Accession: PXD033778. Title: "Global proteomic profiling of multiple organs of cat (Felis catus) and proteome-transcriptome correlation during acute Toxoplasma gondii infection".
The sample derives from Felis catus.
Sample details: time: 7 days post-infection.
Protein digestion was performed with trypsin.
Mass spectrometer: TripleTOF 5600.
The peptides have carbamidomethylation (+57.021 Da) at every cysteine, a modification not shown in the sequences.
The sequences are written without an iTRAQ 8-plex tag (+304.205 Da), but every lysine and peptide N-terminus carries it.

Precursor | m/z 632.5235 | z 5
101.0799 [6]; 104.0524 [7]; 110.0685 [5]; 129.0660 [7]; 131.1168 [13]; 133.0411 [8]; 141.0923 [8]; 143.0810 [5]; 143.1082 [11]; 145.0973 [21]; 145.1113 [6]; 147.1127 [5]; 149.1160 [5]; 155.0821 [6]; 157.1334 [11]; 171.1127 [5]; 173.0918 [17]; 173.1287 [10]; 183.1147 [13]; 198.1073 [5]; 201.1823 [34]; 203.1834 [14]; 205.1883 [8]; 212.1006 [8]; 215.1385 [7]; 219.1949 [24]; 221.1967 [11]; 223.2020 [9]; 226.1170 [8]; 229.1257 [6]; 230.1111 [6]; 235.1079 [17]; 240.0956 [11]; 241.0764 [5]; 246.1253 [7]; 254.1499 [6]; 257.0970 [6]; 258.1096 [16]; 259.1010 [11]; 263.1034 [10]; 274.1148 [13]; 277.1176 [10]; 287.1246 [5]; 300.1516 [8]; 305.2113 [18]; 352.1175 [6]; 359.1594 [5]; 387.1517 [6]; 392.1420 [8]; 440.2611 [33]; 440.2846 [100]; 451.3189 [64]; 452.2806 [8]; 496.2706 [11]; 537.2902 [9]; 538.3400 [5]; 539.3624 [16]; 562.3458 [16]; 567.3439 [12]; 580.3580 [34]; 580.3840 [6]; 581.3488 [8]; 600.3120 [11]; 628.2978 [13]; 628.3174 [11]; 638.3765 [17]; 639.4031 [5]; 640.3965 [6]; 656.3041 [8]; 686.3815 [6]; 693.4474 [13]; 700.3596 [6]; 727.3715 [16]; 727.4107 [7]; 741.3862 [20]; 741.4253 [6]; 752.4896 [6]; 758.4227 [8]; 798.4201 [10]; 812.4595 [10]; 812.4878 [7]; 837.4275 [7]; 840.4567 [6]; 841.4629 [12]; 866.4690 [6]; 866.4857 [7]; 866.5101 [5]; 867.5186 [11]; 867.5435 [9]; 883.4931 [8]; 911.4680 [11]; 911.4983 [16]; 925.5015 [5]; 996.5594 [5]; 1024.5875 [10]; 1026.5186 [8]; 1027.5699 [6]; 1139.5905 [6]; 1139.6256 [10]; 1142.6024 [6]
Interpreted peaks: 451.3189 is y1, 580.3580 is y2, 741.3862 is b3, 305.2113 is intact tag, 911.4983 is b5, 562.3458 is y2-H2O, 693.4474 is y3, 867.5186 is y5, 1024.5875 is b6, 104.0524 is Imm-M, 840.4567 is b4, 1139.5905 is b7
Putative peptide: LCYVALDFEQEMATAASSSSLEK
Conf.: 0.90
Competing matches: none found
Mods: only the fixed ones
Mass error: +1.2 ppm
Explained intensity: 19%
Backbone bonds with an ion: 9 of 22
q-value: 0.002
Measured neutral mass: 3157.581 Da
Order not shown by the fragments: L1-Y3, F8-S18